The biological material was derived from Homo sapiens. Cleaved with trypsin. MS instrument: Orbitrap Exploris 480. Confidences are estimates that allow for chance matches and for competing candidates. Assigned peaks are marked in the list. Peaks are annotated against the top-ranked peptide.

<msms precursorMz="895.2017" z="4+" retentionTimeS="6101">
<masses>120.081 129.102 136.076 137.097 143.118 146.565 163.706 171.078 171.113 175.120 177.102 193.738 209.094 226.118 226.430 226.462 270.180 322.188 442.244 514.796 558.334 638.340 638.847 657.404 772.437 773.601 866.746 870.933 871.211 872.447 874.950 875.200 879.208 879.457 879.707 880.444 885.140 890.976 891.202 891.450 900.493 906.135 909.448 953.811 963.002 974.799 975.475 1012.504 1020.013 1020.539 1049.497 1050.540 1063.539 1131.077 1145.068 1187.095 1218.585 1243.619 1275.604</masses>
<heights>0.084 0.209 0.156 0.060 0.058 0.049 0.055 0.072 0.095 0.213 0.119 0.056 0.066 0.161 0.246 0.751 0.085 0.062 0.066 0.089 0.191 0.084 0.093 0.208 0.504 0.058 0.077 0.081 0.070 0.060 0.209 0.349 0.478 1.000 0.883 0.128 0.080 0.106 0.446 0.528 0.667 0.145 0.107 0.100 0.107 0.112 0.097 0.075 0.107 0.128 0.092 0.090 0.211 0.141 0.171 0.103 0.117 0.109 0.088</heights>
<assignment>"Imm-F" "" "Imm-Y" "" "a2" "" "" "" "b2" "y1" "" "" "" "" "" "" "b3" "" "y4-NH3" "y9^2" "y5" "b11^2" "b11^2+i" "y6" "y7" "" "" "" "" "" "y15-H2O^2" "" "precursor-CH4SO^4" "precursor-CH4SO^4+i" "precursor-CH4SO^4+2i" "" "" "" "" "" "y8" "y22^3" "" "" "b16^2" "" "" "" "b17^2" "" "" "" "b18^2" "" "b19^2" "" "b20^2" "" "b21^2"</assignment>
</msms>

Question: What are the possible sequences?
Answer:
1) VAVVQYSDRTRPEFYLNSYM[Oxidation]NKQDVVNAVR (confidence 99%)

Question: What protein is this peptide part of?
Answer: Collagen alpha-3(VI) chain (COL6A3, P12111), residues 1067 to 1096.

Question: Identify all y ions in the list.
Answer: y1, y5, y6, y7, y8, y9 and y22.